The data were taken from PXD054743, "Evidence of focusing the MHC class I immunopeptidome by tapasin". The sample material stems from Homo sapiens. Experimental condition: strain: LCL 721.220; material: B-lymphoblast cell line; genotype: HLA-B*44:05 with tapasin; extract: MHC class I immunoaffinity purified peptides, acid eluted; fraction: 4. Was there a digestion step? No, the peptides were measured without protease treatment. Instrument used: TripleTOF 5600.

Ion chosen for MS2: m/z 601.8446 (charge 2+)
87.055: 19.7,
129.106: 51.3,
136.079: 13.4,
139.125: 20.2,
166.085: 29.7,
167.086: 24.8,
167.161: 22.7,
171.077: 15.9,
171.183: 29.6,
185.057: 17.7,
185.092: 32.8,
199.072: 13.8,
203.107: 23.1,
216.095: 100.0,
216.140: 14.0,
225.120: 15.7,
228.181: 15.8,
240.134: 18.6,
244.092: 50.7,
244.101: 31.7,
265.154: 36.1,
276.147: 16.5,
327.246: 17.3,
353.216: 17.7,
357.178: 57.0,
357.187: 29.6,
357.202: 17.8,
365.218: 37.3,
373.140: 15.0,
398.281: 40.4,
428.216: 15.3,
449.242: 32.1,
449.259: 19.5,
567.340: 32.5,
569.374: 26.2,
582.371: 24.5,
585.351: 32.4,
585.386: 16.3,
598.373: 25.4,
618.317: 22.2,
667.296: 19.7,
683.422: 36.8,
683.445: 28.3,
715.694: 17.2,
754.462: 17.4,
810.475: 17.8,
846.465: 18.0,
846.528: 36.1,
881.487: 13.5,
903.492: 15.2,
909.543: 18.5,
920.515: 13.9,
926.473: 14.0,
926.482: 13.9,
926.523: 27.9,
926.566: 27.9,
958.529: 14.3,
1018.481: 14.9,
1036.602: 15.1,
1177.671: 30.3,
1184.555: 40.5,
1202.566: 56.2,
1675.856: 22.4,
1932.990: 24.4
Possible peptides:
  NEIAVKVPSVF, secure
Elemental formula: C56H91N13O16
Mass error: +3.3 ppm
Share of listed intensity explained: 22%
Bond coverage: 6 of 10
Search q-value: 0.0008
Species: Homo sapiens
Labelled peaks:
ion	m/z
a1	87.055
y1	166.085
a2	216.095
b2	244.092
y2	265.154
b3	357.178
b4	428.216
y4	449.242
b9-H2O	920.515